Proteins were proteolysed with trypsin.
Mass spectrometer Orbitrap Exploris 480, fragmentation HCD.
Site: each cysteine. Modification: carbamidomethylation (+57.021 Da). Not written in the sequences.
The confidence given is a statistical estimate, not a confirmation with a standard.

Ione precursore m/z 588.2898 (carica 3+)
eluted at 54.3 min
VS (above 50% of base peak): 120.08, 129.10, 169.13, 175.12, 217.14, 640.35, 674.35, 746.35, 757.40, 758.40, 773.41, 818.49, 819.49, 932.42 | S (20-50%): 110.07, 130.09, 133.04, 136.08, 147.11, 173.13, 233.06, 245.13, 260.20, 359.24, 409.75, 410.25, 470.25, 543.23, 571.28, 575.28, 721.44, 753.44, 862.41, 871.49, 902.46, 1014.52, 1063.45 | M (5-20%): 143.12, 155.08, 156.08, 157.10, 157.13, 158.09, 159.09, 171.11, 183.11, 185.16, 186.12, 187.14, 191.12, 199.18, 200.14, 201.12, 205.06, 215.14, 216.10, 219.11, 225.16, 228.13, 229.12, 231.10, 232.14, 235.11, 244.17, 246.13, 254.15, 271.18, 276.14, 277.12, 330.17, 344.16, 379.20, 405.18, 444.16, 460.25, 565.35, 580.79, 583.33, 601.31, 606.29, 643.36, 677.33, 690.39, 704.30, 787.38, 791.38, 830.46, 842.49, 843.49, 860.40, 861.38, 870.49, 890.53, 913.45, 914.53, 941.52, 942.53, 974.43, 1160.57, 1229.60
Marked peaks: 120.08 = Imm-F, 746.35 = y13(2+), 175.12 = y1, 640.35 = y6, 110.07 = Imm-H, 470.25 = y4, 1014.52 = y9, 133.04 = Imm-C(cam), 753.44 = y7, 171.11 = b2, 228.13 = int GIG, 143.12 = a2, 254.15 = b3-18, 158.09 = y1-17, 244.17 = a3, 583.33 = y5, 1229.60 = y11
Shortlist: {"LGTDFSQTCIGIGHTR": 0.99}
Modified residues: only the fixed ones
Molecular formula: C74H119N23O25S
Error: +0.4 ppm
Matched intensity: 23%
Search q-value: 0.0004
Precursor neutral mass: 1761.848 Da
Residues whose order the peaks leave open: L1-G2, D4-F5, S6-Q7, T8-C9, G13-T15
Probable co-eluting peptide: FRPIENIAPGVVYRK [z=3] - 147.11 = y1, 565.35 = y4, 643.36 = b5, 721.44 = y6, 757.40 = b6, 818.49 = y7, 870.49 = b7, 941.52 = b8